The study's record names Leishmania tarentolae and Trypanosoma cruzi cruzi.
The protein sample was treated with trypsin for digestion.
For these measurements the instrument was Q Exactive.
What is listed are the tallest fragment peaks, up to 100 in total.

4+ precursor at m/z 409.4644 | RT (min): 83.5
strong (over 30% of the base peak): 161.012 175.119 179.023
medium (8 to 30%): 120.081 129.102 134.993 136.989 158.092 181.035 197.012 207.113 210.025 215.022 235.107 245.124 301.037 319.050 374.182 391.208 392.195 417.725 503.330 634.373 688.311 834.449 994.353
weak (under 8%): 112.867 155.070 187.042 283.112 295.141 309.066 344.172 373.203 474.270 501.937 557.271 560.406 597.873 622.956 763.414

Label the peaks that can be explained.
{"175.12": "y1", "503.33": "y4", "634.37": "y5", "763.41": "y6", "834.45": "y7", "417.73": "y7++", "474.27": "y8++", "501.94": "y13+++", "688.31": "b6", "158.09": "y1-NH3", "373.20": "y6-H2O++", "392.20": "b7-H2O++"}

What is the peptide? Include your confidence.
MEREAALAEMSKLR
Probability correct: 0.99